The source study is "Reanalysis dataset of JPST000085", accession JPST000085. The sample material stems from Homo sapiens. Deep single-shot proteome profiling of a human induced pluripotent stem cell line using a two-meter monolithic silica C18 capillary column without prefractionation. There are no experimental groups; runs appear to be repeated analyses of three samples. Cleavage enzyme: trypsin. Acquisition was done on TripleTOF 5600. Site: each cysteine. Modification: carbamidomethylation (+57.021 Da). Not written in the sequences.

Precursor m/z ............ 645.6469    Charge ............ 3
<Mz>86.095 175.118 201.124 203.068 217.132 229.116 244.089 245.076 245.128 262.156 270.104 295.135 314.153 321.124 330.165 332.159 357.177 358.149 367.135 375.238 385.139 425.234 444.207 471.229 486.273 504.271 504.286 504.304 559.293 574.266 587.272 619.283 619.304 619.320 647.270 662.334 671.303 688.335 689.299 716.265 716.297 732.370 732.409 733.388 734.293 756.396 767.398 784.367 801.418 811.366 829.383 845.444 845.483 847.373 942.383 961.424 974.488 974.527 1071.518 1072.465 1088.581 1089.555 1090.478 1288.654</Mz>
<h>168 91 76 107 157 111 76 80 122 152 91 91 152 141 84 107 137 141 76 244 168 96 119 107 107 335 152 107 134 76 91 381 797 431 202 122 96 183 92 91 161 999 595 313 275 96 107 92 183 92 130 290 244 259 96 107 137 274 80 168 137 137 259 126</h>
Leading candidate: EASDPFSLNELLDELSR [secure]
PTMs: none
Chemical formula: C83H131N21O32
Calculated mass: 1933.9269 Da
Precursor mass error: -4.1 ppm
Explained intensity: 44%
Backbone bonds with an ion: 10 of 16
Source protein: Condensin-2 complex subunit G2 (NCAPG2, Q86XI2)
Residues whose order the peaks leave open: E1-F6
Peak assignments: 175.118 = y1, 262.156 = y2, 375.238 = y3, 504.271 = y4, 619.304 = y5, 845.483 = y7, 974.527 = y8, 1288.654 = y11, 647.270 = b6, 734.293 = b7, 847.373 = b8, 961.424 = b9, 1090.478 = b10, 245.128 = y2-NH3, 486.273 = y4-H2O, 1071.518 = y9-NH3, 270.104 = b3-H2O, 385.139 = b4-H2O, 716.297 = b7-H2O, 829.383 = b8-H2O, 1072.465 = b10-H2O, 314.153 = internal PFS-H2O, 330.165 = internal ELS, 332.159 = internal PFS, 357.177 = internal LNE, 444.207 = internal SLNE, 86.095 = immonium L/I